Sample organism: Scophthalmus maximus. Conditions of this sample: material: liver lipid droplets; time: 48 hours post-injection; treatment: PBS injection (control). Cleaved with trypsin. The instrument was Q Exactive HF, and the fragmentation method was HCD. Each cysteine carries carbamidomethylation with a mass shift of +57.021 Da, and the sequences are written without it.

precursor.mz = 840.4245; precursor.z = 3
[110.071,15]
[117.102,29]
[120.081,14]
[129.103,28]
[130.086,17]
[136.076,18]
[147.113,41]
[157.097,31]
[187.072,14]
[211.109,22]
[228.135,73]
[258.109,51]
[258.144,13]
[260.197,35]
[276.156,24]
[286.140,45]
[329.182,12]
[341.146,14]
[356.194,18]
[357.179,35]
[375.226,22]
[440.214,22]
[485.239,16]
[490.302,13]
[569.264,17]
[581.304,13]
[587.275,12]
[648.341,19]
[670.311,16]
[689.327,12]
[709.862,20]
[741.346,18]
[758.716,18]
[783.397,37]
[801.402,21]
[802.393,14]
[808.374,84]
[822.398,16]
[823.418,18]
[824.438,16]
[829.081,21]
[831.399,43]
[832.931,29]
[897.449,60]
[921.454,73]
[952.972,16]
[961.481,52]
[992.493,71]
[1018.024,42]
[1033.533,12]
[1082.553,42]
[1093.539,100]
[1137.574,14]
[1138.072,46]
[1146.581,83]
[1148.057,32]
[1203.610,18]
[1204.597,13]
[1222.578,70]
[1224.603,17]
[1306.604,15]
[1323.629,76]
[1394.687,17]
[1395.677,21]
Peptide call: VQQELQEVFGSSERPVTTEDLK (99%)
Modifications: none | Precursor error: -1.4 ppm | Share of listed intensity explained: 40% | Bonds covered: 11 of 21 | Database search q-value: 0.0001 | Precursor neutral mass: 2518.252 Da | Residues whose order the peaks leave open: V1-Q2, G10-E19
Annotated peaks: imm F 120.081, y1-H2O 129.103, y1-NH3 130.086, y1 147.113, b2-NH3 211.109, b2 228.135, y2 260.197, b3 356.194, int. QEV 357.179, y3 375.226, b4 485.239, b5-NH3 581.304, y13^2+ 709.862, y14^2+ 783.397, y15^2+ 832.931, y16^2+ 897.449, y17-NH3^2+ 952.972, y17^2+ 961.481, y18^2+ 1018.024, y19^2+ 1082.553, y20-H2O^2+ 1137.574, y20-NH3^2+ 1138.072, y20^2+ 1146.581